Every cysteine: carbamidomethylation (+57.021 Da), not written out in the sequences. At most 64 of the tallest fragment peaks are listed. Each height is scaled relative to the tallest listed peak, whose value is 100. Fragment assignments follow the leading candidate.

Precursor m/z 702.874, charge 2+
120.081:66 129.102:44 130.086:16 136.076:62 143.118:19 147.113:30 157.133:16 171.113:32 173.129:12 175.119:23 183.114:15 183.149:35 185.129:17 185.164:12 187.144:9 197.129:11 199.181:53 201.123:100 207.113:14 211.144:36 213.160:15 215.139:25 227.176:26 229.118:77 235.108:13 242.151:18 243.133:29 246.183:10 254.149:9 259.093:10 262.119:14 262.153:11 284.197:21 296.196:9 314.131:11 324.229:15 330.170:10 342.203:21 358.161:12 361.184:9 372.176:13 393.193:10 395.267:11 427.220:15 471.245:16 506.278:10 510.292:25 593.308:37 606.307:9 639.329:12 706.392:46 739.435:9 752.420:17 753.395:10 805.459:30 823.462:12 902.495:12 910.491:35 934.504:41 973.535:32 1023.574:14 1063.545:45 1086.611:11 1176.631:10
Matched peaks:
| m/z | ion |
|---|---|
| 175.12 | y1 |
| 201.12 | a2 |
| 229.12 | b2 |
| 262.15 | y2 |
| 342.20 | b3 |
| 358.16 | EEV internal |
| 372.18 | LEE internal |
| 393.19 | y3 |
| 471.25 | b4 |
| 506.28 | y4 |
| 593.31 | y5 |
| 706.39 | y6 |
| 805.46 | y7 |
| 934.50 | y8 |
| 1063.55 | y9 |
| 1176.63 | y10 |
Sequence: DLLEEVLSLMSR
Reliability: 99%
Alternatives: none
Modifications: none
Chemical formula: C60H105N15O21S
Theoretical neutral mass: 1403.7330 Da
Bond coverage: 10 of 11
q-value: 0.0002
Protein's organism: Gallus gallus
Neutral mass: 1403.733 Da
Order not shown by the fragments: D1-L2

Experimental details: Biological source: Gallus gallus. Experimental condition: material: enrichment culture cell pellet from caecal digesta; treatment: 13C-labelled myo-inositol, 1 mM; dose: 1 mM; time: 8 hour incubation; medium: anaerobic minimal medium, 39 °C. The peptides come from proteins digested with trypsin. The peptide ions were fragmented by HCD; the mass spectrometer was Q Exactive HF.